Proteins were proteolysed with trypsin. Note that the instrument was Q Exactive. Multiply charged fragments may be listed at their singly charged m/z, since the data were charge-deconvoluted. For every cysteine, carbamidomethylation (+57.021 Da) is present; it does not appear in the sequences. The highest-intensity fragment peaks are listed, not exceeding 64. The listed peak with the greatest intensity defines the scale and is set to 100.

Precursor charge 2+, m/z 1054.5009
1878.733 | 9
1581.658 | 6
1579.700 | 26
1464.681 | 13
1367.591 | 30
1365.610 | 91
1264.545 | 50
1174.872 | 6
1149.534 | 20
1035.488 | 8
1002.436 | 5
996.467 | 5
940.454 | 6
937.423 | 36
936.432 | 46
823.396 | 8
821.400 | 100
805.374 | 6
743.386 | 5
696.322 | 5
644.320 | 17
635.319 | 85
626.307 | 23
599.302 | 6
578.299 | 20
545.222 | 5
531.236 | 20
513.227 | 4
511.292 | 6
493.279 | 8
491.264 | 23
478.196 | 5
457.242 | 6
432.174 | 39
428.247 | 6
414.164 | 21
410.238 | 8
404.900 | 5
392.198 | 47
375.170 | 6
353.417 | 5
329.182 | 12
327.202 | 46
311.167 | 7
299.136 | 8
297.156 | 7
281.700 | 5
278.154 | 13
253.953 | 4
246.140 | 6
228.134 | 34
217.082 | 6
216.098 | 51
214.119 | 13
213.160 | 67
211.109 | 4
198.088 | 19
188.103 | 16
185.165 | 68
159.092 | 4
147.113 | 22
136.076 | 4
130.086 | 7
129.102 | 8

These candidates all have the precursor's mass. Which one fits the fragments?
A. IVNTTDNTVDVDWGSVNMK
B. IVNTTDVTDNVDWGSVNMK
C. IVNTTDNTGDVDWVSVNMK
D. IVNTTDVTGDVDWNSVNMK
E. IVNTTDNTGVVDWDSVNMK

B, IVNTTDVTDNVDWGSVNMK. Matches (b and y ions) = 15 for A, 19 for B, 11 for C, 14 for D and 11 for E.

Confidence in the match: 99%
Labelled peaks:
ion	m/z
y(1)	147.113
y(2)	278.154
y(3)	392.198
y(4)	491.264
y(5)	578.299
y(6)	635.319
y(7)	821.400
y(8)	936.432
y(9)	1035.488
y(10)	1149.534
y(11)	1264.545
y(12)	1365.610
y(13)	1464.681
y(14)	1579.700
b(2)	213.160
b(3)	327.202
b(4)	428.247
b(6)	644.320
b(7)	743.386
y(1)-H2O	129.102
y(1)-NH3	130.086
y(3)-NH3	375.170
b(4)-H2O	410.238
b(5)-H2O	511.292
b(6)-H2O	626.307
a(2)	185.165
internal-NT-CO	188.103
internal-NT-H2O	198.088
internal-VN	214.119
internal-NT	216.098
internal-TD	217.082
internal-NTTD	432.174
imm(W)	159.092